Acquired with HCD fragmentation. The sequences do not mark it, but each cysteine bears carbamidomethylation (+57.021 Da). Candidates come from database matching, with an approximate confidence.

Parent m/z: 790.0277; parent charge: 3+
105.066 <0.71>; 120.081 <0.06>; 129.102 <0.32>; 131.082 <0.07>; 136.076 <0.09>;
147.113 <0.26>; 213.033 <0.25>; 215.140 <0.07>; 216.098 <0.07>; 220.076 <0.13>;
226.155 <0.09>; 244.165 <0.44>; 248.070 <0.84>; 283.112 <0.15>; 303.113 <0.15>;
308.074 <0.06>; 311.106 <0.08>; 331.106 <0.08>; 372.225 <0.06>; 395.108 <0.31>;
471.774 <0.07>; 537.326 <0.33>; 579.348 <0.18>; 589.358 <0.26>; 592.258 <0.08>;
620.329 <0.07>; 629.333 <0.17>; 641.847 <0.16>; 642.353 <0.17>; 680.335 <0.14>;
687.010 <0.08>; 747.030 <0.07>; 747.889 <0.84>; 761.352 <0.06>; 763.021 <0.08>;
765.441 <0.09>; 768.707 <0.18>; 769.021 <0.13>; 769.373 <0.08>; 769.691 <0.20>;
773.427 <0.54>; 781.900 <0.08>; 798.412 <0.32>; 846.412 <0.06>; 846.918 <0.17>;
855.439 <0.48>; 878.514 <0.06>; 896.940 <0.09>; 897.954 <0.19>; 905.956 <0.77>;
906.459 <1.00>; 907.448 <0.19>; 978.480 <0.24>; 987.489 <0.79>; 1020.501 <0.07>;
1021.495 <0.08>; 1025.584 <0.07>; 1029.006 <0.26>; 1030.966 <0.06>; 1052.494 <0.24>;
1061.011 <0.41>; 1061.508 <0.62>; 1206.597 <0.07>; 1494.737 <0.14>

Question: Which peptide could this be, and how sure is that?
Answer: SCM(+15.99)YTNTPDEQFILDRHPK
Posterior probability: 0.99

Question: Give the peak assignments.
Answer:
y1	147.113
y2	244.165
y4	537.326
y6	765.441
y7	878.514
y8	1025.584
y10++	641.847
y12++	747.889
y13++	798.412
y14++	855.439
y15++	905.956
y16++	987.489
y17++	1061.011
b2	248.070
b3	395.108
y1-H2O	129.102
y2-H2O	226.155
y14-NH3++	846.918
y15-H2O++	896.940
y16-H2O++	978.480
y17-CH4SO++	1029.006
y17-NH3++	1052.494
b3-CH4SO	331.106
a2	220.076
int. TN	216.098
int. M(+15.99)Y-CO	283.112
int. CM(+15.99)	308.074
int. M(+15.99)Y	311.106
imm(F)	120.081
imm(Y)	136.076
y10++ M+1	642.353
y15++ M+1	906.459
y17++ M+1	1061.508

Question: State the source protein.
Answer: Peroxisomal sarcosine oxidase (PIPOX, Q9P0Z9), residues 318 to 336.